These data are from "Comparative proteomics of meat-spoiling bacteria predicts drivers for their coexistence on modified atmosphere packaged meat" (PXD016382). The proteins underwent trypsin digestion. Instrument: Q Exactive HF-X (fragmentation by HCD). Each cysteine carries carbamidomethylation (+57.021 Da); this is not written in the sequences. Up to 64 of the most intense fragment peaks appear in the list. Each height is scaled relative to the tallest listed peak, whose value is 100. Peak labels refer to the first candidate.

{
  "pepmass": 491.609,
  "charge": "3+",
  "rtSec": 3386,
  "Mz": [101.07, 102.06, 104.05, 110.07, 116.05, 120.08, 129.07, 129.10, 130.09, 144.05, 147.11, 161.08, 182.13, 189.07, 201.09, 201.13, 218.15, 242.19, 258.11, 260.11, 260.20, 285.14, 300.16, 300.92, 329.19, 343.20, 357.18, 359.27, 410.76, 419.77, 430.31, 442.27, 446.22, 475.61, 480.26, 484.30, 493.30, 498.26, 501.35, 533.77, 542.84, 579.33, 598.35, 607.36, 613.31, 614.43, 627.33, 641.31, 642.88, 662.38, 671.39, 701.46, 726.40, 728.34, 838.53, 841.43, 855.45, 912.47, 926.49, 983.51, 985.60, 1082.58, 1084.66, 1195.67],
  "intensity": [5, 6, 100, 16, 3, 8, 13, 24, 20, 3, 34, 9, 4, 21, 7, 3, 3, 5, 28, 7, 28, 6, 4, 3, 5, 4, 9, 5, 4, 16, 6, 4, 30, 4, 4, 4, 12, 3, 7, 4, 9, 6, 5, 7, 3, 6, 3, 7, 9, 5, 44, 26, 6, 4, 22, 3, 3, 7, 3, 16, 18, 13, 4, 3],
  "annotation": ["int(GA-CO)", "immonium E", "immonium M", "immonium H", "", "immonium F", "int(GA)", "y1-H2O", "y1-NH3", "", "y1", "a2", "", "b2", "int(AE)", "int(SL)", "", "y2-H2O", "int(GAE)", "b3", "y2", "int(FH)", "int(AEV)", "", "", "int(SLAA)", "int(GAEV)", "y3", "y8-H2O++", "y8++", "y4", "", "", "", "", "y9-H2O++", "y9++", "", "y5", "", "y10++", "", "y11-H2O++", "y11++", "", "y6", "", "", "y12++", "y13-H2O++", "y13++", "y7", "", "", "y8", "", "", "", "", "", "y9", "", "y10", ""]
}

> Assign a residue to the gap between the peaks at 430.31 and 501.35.
The peaks are 71.04 apart, matching alanine (A) with residue mass 71.04.

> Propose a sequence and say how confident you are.
MGAEVFHSLAAVLK 0.99

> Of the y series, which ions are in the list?
y1, y2, y3, y4, y5, y6, y7, y8, y9, y10, y11, y12 and y13.

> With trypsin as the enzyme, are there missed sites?
None.

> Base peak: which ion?
Assignment for m/z 104.05: immonium M, i.e. the immonium ion of methionine.